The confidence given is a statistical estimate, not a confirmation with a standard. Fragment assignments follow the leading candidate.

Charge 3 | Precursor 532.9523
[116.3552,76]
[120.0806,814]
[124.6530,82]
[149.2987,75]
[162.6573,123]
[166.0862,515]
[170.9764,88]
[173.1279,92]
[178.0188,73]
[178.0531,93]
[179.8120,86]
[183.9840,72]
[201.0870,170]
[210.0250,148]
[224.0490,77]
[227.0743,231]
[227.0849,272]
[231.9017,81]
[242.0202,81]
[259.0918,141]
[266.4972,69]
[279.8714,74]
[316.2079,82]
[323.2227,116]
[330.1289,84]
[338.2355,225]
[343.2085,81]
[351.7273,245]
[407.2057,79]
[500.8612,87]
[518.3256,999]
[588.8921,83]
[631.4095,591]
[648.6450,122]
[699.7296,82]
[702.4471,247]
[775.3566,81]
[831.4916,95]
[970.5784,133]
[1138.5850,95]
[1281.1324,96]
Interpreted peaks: 166.09 -> y_1, 518.33 -> b_3, 631.41 -> b_4, 702.45 -> b_5, 831.49 -> b_6, 201.09 -> int AE, 259.09 -> int EE, 330.13 -> int AEE, 120.08 -> imm(F)
Peptide call: (+304.21)-AAAIAEEEAASIF
ID confidence: probable, 85%
Modifications: a TMTpro tag on the N-terminus
Molecular formula: C65[13C]7H114N14[15N]2O24
Precursor mass error: -1.0 ppm
Explained intensity: 51%
Cleavages seen: 5 of 12
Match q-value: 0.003
Termini: one end was not made by the enzyme

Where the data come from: Proteins were cut into peptides with trypsin. Spectra from Orbitrap Exploris 480. Fragments with a clear isotope pattern were recalculated as singly charged ions.